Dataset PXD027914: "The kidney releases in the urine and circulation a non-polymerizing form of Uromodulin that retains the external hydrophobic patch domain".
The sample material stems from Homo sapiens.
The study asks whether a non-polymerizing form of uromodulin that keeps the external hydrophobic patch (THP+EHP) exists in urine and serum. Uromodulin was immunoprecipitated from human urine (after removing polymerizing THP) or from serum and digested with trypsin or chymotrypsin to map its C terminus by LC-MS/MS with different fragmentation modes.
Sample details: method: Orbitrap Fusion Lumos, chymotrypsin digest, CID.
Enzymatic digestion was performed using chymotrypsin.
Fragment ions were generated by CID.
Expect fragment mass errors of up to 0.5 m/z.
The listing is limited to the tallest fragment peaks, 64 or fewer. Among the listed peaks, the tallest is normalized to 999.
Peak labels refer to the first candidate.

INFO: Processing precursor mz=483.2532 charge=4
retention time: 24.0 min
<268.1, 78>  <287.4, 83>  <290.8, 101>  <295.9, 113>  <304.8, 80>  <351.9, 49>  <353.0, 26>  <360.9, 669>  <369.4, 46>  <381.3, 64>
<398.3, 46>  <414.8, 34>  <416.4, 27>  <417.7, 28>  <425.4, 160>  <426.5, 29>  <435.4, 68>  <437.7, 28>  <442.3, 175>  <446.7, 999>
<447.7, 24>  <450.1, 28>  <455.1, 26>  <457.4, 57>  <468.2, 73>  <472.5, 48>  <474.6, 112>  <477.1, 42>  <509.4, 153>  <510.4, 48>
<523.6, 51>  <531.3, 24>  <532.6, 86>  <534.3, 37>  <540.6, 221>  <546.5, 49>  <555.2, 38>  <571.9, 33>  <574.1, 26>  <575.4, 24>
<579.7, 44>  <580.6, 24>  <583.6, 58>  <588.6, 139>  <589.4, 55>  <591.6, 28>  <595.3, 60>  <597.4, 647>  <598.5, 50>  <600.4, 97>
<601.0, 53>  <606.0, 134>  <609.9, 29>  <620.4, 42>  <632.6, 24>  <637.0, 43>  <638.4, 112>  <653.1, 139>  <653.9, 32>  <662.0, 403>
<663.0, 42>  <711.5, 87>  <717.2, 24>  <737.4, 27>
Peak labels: 425.4 = y6^2+, 597.4 = y9^2+ +NTE, 662.0 = y10^2+ +E, 711.5 = y11^2+ +V, 474.6 = y11^3+, 268.1 = b2 +[Gln->pyro-Glu]-QR, 381.3 = b3 +I, 509.4 = b4 +K, 304.8 = b5^2+ +V, 737.4 = b6 +E, 606.0 = b10^2+, 360.9 = y8^3+ or y5^2+, 510.4 = b4 13C
Best hit: [Gln->pyro-Glu]-QRIKVENTEENRRQF
Confidence: 99%
Alternative assignments: none close
PTMs: cyclisation to pyroglutamate on the N-terminus | Calculated monoisotopic mass: 1928.9817 Da | Bond coverage: 7 of 14 | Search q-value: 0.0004 | Source protein: Fructose-bisphosphate aldolase B (ALDOB, P05062) | Residues: 45-59